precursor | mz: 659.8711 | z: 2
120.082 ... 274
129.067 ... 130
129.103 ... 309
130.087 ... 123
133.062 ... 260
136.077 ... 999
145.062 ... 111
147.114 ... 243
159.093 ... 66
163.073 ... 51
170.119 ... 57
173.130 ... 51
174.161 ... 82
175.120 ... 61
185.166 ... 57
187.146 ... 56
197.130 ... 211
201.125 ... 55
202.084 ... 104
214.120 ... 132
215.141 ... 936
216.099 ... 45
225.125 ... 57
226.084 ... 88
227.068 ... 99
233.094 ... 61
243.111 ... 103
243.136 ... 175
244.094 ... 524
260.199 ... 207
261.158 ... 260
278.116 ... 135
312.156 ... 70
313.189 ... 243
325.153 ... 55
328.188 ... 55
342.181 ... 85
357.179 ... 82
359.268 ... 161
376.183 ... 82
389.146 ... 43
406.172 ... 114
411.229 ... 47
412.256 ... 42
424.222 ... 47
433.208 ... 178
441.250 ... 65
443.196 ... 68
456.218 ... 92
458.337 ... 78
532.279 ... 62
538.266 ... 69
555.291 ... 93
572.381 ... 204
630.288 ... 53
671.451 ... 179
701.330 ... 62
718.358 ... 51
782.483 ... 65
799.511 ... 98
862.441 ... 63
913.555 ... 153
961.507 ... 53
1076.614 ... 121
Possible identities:
- EIYNQVNVVLK [near certain, 99%]
Mass error: -1.2 ppm
Matched intensity: 56%
Backbone bonds with an ion: 9 of 10
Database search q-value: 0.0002
Species: Homo sapiens
Measured neutral mass: 1317.728 Da
Residues whose order the peaks leave open: E1-I2
Fragment matches: 129.103 y1-H2O | 130.087 y1-NH3 | 136.077 immonium Y | 147.114 y1 | 214.120 VN internal | 215.141 a2 | 225.125 b2-H2O | 243.111 NQ internal | 243.136 b2 | 260.199 y2 | 278.116 YN internal | 313.189 VNV internal | 342.181 NQV internal | 359.268 y3 | 406.172 YNQ internal | 412.256 VNVV internal | 441.250 QVNV internal | 458.337 y4 | 572.381 y5 | 630.288 b5-H2O | 671.451 y6 | 782.483 y7-NH3 | 799.511 y7 | 913.555 y8 | 1076.614 y9

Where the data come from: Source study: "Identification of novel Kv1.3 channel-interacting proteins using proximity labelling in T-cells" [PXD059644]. The analysed material came from Homo sapiens. The sample: strain: Jurkat clone E6-1; material: cells; medium: RPMI-1640 with 10% FBS. Cleavage enzyme: trypsin. Data acquired on Q Exactive. The peak lists were processed by MaxQuant, which moves fragments of known charge to their 1+ m/z.